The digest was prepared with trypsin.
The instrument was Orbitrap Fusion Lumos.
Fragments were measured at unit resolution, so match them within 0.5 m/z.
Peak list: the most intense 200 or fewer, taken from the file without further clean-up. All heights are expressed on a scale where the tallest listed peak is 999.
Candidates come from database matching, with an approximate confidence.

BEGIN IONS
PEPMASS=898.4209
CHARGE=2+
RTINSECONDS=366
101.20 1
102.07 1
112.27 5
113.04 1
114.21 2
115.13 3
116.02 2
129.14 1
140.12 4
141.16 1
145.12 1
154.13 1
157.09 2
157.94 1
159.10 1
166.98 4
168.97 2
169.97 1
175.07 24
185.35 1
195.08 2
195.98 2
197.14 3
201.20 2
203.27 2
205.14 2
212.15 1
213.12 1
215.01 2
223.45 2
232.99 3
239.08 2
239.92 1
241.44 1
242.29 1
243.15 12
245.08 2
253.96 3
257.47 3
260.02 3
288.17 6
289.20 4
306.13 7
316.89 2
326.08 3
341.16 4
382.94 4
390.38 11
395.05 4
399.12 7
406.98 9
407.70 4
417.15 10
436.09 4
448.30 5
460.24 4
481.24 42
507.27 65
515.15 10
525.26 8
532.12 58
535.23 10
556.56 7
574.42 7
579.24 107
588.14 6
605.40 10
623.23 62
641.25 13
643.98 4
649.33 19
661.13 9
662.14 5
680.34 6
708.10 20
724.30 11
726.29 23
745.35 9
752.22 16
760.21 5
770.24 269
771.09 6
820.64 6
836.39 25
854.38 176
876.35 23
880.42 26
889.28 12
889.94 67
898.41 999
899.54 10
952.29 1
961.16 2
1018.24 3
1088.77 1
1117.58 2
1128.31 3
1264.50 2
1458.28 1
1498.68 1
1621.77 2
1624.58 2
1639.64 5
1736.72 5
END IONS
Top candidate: RMEDETQKELETMR (prob. 0.99)
Modifications: none
Explained intensity: 8%
Bonds covered: 8 of 13
Neutral mass: 1794.827 Da
Order taken from the database: M2-E3, T6-E9, L10-E11
Assignments: y1 at 175.07, y2 at 306.13, b3-H2O at 399.12, y3 at 406.98, b3 at 417.15, b4-NH3 at 515.15, b4 at 532.12, b9 2+ at 574.42, y5 at 649.33, b5 at 661.13, b5 M+1 at 662.14, b6-NH3 at 745.35, y13 2+ at 820.64